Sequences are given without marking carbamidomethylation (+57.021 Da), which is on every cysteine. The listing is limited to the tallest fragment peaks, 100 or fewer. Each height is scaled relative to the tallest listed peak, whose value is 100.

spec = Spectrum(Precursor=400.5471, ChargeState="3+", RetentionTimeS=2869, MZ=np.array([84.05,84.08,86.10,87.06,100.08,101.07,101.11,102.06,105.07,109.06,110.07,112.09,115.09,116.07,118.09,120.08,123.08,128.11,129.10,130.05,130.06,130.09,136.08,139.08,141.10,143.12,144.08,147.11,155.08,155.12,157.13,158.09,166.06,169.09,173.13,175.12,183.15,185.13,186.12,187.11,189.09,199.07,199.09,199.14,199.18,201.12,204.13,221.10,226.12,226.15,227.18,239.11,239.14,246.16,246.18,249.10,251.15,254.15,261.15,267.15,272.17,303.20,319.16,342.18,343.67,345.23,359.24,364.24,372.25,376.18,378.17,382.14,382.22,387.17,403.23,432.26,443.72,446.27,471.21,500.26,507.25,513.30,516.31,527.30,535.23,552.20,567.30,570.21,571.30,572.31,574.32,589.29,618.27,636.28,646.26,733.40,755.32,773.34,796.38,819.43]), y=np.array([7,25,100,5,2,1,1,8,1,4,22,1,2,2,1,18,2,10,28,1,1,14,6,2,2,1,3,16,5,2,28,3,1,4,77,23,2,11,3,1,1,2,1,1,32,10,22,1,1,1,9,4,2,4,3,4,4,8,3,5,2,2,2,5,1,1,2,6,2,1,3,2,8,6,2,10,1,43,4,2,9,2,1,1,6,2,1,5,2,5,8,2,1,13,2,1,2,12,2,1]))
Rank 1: SIIIHTSEDGK
Reliability: confident
Elemental formula: C51H86N14O19 | Calculated monoisotopic mass: 1198.6194 Da | Bond coverage: 8 of 10 | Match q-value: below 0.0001 | Neutral mass: 1198.619 Da
Ion assignments: imm(E-H2O) (84.05), imm(K-NH3) (84.08), imm(L/I) (86.10), imm(K) (101.11), imm(E) (102.06), imm(H) (110.07), y1-H2O (129.10), y1-NH3 (130.09), y1 (147.11), a2 (173.13), y2-H2O (186.12), y2-NH3 (187.11), TS internal (189.09), II-CO internal (199.18), b2 (201.12), y2 (204.13), HT-H2O internal (221.10), II internal (227.18), HT internal (239.11), IH internal (251.15), y3 (319.16), y7-H2O^2+ (378.17), y7^2+ (387.17), y8^2+ (443.72), y9^2+ (500.26), y5 (535.23), y6-H2O (618.27), y6 (636.28), y7-H2O (755.32), y7 (773.34)

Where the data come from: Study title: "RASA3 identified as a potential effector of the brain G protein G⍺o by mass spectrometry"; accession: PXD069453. The sample was taken from Mus musculus. Experimental condition: material: whole brain lysate immunoprecipitate; treatment: control IgG IP; extract: gel plug in-gel tryptic digest. Peptides were produced with trypsin as the protease. Measured on Q Exactive Plus.